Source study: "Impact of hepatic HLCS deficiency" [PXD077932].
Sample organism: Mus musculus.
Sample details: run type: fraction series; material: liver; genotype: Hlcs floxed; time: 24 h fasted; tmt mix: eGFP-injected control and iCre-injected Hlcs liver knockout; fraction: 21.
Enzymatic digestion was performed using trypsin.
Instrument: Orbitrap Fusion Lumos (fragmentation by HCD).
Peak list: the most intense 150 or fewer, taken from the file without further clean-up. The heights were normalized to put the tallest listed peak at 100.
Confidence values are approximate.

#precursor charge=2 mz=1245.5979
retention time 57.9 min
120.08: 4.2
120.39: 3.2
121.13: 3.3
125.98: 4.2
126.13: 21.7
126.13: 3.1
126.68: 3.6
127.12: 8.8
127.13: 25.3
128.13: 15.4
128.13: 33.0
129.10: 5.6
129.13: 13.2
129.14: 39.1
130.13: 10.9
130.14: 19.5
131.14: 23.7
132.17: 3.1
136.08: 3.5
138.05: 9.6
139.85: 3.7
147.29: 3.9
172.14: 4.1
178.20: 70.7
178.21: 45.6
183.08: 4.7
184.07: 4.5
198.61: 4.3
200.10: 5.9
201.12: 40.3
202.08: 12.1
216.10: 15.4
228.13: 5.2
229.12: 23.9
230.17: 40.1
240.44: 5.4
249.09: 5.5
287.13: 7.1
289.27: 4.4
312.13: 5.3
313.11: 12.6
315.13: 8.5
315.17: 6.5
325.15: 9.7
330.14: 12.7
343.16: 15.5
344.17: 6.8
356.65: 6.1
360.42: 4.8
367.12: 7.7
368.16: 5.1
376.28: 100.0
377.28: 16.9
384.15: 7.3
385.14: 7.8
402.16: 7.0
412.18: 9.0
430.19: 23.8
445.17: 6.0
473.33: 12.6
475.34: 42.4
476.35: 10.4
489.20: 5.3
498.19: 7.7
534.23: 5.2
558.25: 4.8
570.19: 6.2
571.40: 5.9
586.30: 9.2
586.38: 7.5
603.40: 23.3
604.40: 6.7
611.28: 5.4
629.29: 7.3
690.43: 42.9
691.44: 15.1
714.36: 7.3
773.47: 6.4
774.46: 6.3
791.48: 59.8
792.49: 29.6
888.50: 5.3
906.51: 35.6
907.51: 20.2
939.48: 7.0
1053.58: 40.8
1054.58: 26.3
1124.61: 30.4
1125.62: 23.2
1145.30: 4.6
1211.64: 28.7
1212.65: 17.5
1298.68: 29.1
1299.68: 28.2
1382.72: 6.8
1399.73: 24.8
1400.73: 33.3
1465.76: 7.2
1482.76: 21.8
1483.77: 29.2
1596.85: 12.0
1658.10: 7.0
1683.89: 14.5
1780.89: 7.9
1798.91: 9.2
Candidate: DLNSQADSLM[Oxidation]TSSAFDTSQVK[TMT6plex] (0.99)
PTMs: oxidation on M10 and a TMT 6/10/11-plex tag on K21
Monoisotopic mass: 2489.1795 Da
Bonds covered: 16 of 20
Protein: Spectrin alpha chain, non-erythrocytic 1 (Sptan1, P16546)
Protein positions: 1716-1736
Organism: Mus musculus
Precursor neutral mass: 2489.181 Da
Residues the ladder does not order: D1-L2, D7-M10
Assignments: y1 (376.28) | y5 (791.48) | y4 (690.43) | y2 (475.34) | y7 (1053.58) | a2 (201.12) | tag ion (230.17) | tag reporter (129.14) | y6 (906.51) | y11 13C (1400.73) | tag reporter (128.13) | y8 (1124.61) | y5 13C (792.49) | y12-CH4SO 13C (1483.77) | y10 (1298.68) | y9 (1211.64) | y10 13C (1299.68) | y7 13C (1054.58) | tag reporter (127.13) | y11 (1399.73) | b2 (229.12) | b4 (430.19) | tag reporter (131.14) | y3 (603.40) | y8 13C (1125.62) | y12-CH4SO (1482.76) | tag reporter (126.13) | y6 13C (907.51) | tag reporter (130.14) | y9 13C (1212.65) | y1 13C (377.28) | b3 (343.16) | tag reporter (128.13) | internal SQ (216.10) | y4 13C (691.44) | tag reporter (129.13) | internal NSQ (330.14) | internal NS (202.08) | tag reporter (130.13) | y2 13C (476.35) | b3-H2O (325.15) | b4-H2O (412.18) | tag reporter (127.12) | internal QAD (315.13) | y3-NH3 (586.38) | b6 (629.29) | internal SQA (287.13) | internal SQAD (402.16) | b3 13C (344.17) | y3 13C (604.40) | a3 (315.17) | y5-H2O (773.47) | y5-NH3 (774.46) | internal QA (200.10) | internal M[Oxidation]T (249.09) | b6-H2O (611.28) | internal NSQ-H2O (312.13) | y6-H2O (888.50) | internal LN (228.13) | b5 (558.25) | internal NS-H2O (184.07) | immonium F (120.08) | tag reporter (126.13)